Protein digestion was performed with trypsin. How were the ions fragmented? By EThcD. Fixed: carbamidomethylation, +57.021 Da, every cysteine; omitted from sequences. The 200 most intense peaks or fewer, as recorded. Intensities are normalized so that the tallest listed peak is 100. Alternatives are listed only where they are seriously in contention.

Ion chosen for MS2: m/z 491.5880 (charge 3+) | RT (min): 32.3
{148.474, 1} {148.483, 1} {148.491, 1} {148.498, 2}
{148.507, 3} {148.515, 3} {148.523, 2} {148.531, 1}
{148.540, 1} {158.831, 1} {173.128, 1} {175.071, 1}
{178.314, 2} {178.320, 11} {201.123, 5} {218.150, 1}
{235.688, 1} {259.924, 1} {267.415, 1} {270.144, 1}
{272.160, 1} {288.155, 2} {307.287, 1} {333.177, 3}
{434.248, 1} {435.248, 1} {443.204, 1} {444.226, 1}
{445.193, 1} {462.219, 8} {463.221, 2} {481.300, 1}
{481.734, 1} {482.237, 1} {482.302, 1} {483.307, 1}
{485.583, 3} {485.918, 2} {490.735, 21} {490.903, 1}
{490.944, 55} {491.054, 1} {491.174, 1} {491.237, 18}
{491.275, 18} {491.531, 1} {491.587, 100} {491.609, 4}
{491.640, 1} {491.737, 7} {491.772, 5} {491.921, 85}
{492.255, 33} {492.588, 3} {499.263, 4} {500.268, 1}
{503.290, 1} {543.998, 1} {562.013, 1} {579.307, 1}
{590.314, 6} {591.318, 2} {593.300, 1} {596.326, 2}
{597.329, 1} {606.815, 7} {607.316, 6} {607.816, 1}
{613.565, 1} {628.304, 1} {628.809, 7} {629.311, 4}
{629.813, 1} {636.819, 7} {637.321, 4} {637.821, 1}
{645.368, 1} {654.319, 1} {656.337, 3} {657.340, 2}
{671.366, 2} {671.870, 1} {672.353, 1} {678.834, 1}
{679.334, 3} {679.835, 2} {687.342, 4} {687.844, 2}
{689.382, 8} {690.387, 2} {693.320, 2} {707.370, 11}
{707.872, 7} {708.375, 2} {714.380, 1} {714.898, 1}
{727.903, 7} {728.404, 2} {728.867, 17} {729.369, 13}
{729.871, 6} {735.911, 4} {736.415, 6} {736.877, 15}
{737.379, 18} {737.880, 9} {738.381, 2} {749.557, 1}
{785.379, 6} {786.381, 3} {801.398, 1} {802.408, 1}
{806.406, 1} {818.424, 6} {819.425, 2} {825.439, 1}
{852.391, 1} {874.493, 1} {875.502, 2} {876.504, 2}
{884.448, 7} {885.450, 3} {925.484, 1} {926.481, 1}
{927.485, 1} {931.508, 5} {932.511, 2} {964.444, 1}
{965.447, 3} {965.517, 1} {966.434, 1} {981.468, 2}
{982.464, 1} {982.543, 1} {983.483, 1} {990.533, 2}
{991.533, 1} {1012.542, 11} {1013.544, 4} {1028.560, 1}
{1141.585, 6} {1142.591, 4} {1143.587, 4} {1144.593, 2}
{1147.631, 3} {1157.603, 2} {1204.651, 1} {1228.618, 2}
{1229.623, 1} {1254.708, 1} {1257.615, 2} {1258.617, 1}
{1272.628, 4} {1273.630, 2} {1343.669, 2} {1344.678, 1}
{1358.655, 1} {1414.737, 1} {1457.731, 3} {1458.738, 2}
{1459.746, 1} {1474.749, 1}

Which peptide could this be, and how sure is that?
  VTDEKVELDPEAK, probability 99%

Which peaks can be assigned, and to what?
218.15: y2, 1028.56: y9, 1157.60: y10, 579.31: y10++, 1272.63: y11, 636.82: y11++, 687.34: y12++, 656.34: z6, 785.38: z7, 884.45: z8, 1012.54: z9, 1141.59: z10, 628.81: z11++, 679.33: z12++, 201.12: b2, 445.19: b4, 672.35: b6, 801.40: b7, 628.30: b11++, 333.18: c3, 462.22: c4, 590.31: c5, 689.38: c6, 818.42: c7, 931.51: c8, 1143.59: c10, 1343.67: c12, 678.83: y12-NH3++, 657.34: z6+H, 885.45: z8+H, 1013.54: z9+H, 1142.59: z10+H, 1257.62: z11+H, 173.13: a2, 288.16: a3, 485.58: p-H2O+++, 491.59: p+++, 736.88: p++, 463.22: c4 M+1, 485.92: p-H2O+++ M+1, 591.32: c5 M+1, 629.31: z11++ M+1, 629.81: z11++ M+2, 637.32: y11++ M+1, 637.82: y11++ M+2, 679.84: z12++ M+1, 687.84: y12++ M+1, 690.39: c6 M+1, 737.38: p++ M+1, 737.88: p++ M+2, 738.38: p++ M+3, 786.38: z7 M+1, 802.41: b7 M+1, 819.43: c7 M+1, 932.51: c8 M+1, 1144.59: c10 M+1, 1258.62: z11+H M+1, 1273.63: y11 M+1, 1344.68: c12 M+1

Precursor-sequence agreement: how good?
The m/z calculates to 491.5875, so the error is +1.1 ppm.

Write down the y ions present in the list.
y2, y9, y10, y11 and y12.

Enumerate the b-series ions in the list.
b2, b4, b6, b7 and b11.